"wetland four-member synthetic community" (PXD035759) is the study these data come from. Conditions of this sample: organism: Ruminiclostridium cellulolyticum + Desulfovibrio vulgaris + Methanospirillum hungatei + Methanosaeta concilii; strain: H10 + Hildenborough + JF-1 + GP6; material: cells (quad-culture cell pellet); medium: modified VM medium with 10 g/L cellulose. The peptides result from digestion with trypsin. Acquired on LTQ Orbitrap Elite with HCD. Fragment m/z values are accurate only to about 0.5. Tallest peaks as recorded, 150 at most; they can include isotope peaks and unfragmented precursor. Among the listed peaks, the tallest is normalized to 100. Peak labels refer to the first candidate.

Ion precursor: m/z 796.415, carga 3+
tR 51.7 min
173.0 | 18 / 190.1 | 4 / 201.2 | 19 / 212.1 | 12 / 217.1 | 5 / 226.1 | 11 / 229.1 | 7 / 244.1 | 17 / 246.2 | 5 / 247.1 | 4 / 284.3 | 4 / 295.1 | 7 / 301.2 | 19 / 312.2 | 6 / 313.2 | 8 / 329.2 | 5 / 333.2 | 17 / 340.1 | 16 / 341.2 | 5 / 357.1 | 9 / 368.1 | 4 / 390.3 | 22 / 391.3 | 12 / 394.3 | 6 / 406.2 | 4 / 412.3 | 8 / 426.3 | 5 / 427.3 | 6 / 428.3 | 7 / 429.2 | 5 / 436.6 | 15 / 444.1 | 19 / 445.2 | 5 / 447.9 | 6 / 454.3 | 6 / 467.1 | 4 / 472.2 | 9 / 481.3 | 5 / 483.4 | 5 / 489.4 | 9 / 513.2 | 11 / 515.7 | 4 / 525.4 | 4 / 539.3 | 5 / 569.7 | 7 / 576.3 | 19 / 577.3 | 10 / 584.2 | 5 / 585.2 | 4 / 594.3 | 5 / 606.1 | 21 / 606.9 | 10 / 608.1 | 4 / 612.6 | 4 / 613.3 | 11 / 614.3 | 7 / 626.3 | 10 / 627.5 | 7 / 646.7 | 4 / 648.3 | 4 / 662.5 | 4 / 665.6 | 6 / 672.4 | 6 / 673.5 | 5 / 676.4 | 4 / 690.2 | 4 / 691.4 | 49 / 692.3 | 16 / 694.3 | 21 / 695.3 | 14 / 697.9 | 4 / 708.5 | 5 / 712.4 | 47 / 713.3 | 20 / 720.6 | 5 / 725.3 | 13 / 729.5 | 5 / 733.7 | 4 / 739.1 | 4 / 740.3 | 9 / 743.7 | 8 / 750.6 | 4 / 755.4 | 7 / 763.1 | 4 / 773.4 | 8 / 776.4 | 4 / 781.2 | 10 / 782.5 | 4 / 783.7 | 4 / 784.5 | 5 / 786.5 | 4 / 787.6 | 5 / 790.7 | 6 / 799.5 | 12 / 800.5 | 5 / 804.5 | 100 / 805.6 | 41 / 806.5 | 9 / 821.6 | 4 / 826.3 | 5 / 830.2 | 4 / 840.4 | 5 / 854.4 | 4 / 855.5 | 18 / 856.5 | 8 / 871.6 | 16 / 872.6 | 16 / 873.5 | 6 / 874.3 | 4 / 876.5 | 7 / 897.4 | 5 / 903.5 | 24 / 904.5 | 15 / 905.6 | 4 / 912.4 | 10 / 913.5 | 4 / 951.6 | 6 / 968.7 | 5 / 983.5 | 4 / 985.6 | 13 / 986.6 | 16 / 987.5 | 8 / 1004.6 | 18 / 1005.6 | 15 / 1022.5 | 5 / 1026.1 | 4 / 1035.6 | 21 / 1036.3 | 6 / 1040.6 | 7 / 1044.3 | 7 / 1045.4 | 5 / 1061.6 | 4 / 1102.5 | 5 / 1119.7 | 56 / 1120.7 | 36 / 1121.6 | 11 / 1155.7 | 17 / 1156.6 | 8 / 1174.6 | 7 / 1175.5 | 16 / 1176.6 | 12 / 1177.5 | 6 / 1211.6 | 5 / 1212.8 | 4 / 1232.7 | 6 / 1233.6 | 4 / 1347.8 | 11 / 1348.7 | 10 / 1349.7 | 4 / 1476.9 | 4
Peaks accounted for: y2+ at 246.2, y3+ at 333.2, y4+ at 390.3, y5+ at 489.4, y6+ at 576.3, y7+ at 691.4, y8+ at 804.5, y9+ at 903.5, y10+ at 1004.6, y11+ at 1119.7, y12+ at 1232.7, y13+ at 1347.8, b3+ at 301.2, b6+ at 613.3, b7+ at 712.4, b8+ at 799.5, b9+ at 912.4, b10+ at 1040.6, b11+ at 1155.7, b7-H2O+ at 694.3, b10-H2O+ at 1022.5, y10-H2O+ or y19-H2O++ at 986.6, y6+ isotope at 577.3, y7+ isotope at 692.3, b7+ isotope at 713.3, b8+ isotope at 800.5, y8+ isotope at 805.6, y9+ isotope at 904.5, b9+ isotope at 913.5, y10+ isotope at 1005.6, y11+ isotope at 1120.7, b11+ isotope at 1156.6, y12+ isotope at 1233.6, y13+ isotope at 1348.7
Top candidate: TAQPNTVSIQDIDTVLDSVGSVK
P(correct): 99%
Formula: C101H171N27O39 | Monoisotopic mass: 2386.2227 Da | Explained intensity: 45% | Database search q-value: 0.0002 | Source protein: YbbR family protein (Ccel_1202, B8I0I4) | Location: 155-177 | Species: Ruminiclostridium cellulolyticum | Neutral mass: 2386.223 Da